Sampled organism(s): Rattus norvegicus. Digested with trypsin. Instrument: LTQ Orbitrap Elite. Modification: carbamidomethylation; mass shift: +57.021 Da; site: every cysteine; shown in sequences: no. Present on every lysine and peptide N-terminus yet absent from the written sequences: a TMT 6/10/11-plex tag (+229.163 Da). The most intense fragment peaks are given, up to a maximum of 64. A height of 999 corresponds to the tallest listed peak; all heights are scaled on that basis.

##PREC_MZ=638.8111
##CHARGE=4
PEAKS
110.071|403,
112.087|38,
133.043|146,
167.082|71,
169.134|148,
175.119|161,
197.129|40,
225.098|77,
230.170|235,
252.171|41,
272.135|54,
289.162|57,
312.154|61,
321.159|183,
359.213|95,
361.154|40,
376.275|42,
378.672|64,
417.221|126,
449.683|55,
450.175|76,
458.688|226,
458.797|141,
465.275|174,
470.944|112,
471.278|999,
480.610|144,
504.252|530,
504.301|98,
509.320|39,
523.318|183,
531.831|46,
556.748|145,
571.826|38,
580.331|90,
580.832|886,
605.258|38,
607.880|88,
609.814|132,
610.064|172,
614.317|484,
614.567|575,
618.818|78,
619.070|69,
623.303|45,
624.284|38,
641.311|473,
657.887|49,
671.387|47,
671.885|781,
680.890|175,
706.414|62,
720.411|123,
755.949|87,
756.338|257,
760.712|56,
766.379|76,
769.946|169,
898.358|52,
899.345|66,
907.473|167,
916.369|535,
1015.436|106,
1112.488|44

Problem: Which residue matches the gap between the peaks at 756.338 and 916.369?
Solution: Delta = 160.031; match: cysteine (C) with carbamidomethylation (residue mass 160.031).

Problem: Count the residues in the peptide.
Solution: It has 17 residues.

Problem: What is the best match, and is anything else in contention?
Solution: ELSKEDLS(+79.97)PVCDHSQNR
Chance of being right: 99%

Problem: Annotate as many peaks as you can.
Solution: 175.119 -> y1+, 289.162 -> y2+, 417.221 -> y3+, 504.252 -> y4+, 641.311 -> y5+, 321.159 -> y5++, 756.338 -> y6+, 378.672 -> y6++, 916.369 -> y7+, 458.688 -> y7++, 1015.436 -> y8+, 1112.488 -> y9+, 556.748 -> y9++, 359.213 -> b1+, 458.797 -> b4++, 523.318 -> b5++, 580.832 -> b6++, 272.135 -> y2-NH3+, 623.303 -> y5-H2O+, 624.284 -> y5-NH3+, 312.154 -> y5-H2O++, 898.358 -> y7-H2O+, 899.345 -> y7-NH3+, 449.683 -> y7-H2O++, 450.175 -> y7-NH3++, 571.826 -> b6-H2O++, 671.885 -> b8-H3PO4++, 720.411 -> b9-H3PO4++, 769.946 -> b10-H3PO4++, 907.473 -> b12-H3PO4++, 614.317 -> precursor-H3PO4++++, 169.134 -> internal PV-CO, 197.129 -> internal PV, 225.098 -> internal HS, 110.071 -> imm(H), 112.087 -> imm(R-NH3), 133.043 -> imm(C(cam)), 230.170 -> whole tag, 614.567 -> precursor-H3PO4++++ isotope